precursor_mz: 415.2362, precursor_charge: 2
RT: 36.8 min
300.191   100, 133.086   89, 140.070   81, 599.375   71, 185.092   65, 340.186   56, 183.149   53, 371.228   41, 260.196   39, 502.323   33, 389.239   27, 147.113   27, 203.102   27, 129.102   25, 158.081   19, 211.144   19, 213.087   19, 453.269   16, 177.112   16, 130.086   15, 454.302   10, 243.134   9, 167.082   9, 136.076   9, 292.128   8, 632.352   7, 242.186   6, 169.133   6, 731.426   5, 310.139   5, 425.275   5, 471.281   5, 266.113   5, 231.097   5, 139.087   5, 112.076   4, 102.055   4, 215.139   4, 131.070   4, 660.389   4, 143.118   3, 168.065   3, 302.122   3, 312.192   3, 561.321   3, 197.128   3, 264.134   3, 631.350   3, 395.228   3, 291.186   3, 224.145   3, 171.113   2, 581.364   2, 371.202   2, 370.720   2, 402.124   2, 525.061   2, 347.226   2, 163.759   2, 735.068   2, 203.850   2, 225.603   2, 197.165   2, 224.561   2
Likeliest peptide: ETPIELK
Probability correct: 0.99
Elemental formula: C37H64N8O13
Calculated mass: 828.4593 Da
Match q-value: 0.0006
Observed mass: 828.458 Da
Assigned peaks:
a1 102.055
y1-H2O 129.102
y1-NH3 130.086
y1 147.113
int(PI-CO) 183.149
a2 203.102
int(PI) 211.144
b2-H2O 213.087
int(IE-CO) 215.139
b2 231.097
y2-H2O 242.186
int(IE) 243.134
y2 260.196
y5-H2O²⁺ 291.186
y5²⁺ 300.191
b3-H2O 310.139
int(TPI) 312.192
int(PIE) 340.186
y3-H2O 371.228
y3 389.239
int(PIEL) 453.269
y4 502.323
y5-H2O 581.364
y5 599.375

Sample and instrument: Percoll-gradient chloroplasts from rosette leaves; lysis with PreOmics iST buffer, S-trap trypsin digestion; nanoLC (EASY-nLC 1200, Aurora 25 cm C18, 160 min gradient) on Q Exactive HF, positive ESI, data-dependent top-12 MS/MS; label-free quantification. Conditions of this sample: organism: Arabidopsis thaliana; strain: Col-0; material: purified chloroplasts from rosette leaves; time: about 9 weeks after sowing; medium: potting mix, short day (10 h light); extract: PreOmics iST lysis, S-trap tryptic digest. Digested with trypsin. Note that the data were acquired on Q Exactive HF with HCD fragmentation.